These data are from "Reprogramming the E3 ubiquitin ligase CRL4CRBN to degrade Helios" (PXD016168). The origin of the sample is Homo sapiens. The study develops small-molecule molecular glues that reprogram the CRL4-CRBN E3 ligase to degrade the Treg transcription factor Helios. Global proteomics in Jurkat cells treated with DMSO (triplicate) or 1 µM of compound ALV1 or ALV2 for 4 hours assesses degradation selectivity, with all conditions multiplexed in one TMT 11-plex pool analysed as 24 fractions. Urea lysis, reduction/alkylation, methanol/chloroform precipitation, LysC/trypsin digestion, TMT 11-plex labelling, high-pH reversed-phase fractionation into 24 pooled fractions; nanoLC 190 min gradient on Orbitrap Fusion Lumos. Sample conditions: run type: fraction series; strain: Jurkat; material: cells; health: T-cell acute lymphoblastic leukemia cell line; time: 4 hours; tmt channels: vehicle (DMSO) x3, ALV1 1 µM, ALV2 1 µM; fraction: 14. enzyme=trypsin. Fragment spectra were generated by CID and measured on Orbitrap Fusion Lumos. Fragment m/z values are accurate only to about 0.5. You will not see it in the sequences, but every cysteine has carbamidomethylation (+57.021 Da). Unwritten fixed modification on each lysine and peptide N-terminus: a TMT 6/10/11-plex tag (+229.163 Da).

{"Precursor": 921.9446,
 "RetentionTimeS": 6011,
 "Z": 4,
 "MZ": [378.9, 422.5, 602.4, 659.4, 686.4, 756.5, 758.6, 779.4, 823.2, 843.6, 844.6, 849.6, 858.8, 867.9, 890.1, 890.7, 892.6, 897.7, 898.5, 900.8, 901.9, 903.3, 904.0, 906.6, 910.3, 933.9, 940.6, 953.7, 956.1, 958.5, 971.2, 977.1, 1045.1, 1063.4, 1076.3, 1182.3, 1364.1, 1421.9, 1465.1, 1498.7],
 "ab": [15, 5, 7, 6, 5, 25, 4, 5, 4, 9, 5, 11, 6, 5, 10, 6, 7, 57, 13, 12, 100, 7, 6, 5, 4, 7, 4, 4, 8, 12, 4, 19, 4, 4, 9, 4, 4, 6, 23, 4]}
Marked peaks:
| m/z | ion |
|---|---|
| 378.9 | y5(2+) |
| 422.5 | y6(2+) |
| 602.4 | y3 |
| 659.4 | y4 |
| 756.5 | y5 |
| 843.6 | y6 |
| 844.6 | y6 isotope |
| 890.7 | b15(2+) |
| 906.6 | b6 |
| 933.9 | b16(2+) |
| 940.6 | y7-18 |
| 953.7 | y16(2+) |
| 958.5 | y7 |
| 1076.3 | b19(2+) |
| 1421.9 | b25(2+) |
| 1465.1 | b26(2+) |
Possible peptides:
#1 ALSEEM[Oxidation]ADTLEEGSASPTSPDYSLDSPGPEK | 0.90
Matched intensity: 32%
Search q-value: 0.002
Protein: SAM and SH3 domain-containing protein 3 (SASH3, O75995)
Residues: 95-125
Protein's organism: Homo sapiens
Precursor neutral mass: 3683.749 Da